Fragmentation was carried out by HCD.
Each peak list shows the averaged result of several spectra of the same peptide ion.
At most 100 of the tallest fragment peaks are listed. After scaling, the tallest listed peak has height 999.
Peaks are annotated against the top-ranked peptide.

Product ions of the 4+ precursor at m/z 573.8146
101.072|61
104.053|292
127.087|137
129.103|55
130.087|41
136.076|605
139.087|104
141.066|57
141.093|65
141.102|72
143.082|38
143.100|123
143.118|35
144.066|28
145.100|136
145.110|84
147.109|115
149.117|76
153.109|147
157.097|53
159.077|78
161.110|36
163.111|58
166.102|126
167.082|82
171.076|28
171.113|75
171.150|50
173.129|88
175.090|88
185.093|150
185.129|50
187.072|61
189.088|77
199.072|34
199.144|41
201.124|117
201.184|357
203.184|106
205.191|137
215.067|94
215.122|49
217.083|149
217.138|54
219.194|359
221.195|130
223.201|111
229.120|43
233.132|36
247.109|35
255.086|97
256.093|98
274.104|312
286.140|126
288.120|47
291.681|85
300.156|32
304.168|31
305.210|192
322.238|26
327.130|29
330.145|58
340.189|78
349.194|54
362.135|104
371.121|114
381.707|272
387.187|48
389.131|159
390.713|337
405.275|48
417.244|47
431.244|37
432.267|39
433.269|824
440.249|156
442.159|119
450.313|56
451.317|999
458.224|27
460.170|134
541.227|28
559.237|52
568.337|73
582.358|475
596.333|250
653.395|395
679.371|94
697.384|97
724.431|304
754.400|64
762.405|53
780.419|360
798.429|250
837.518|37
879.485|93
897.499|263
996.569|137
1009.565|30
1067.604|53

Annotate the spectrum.
imm(Q)	101.072
imm(M)	104.053
imm(Y)	136.076
internal TG-H2O	141.066
internal AA	143.082
internal VA-CO	143.118
internal TG	159.077
internal VA	171.113
internal VV-CO	171.150
internal TV-CO	173.129
internal IA	185.129
internal AD	187.072
internal DT-CO	189.088
internal DT-H2O	199.072
internal VV	199.144
internal TV	201.124
internal DT	217.083
internal DI	229.120
internal DTG-H2O	256.093
internal DTG	274.104
internal VAD	286.140
internal ADT	288.120
y(2)^2	291.681
internal DIA	300.156
intact tag	305.210
internal VADT	387.187
internal DTGD	389.131
a(1)	405.275
b(1)	433.269
y(1)	451.317
a(2)	568.337
y(2)	582.358
b(2)	596.333
y(3)	653.395
b(3)-H2O	679.371
b(3)	697.384
y(4)	724.431
b(4)-H2O	780.419
b(4)	798.429
y(5)	837.518
b(5)-H2O	879.485
b(5)	897.499
b(6)	996.569
y(7)	1009.565
b(7)	1067.604

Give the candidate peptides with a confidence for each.
(itraq8)-QYTTVVADTGDIAAMK(itraq8)
Confidence: 99%

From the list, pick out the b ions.
b1, b2, b3, b4, b5, b6 and b7.

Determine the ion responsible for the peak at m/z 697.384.
At m/z 697.384: b(3), corresponding to the first 3 residues (QYT), charge 1+.

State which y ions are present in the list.
y1, y2, y3, y4, y5 and y7.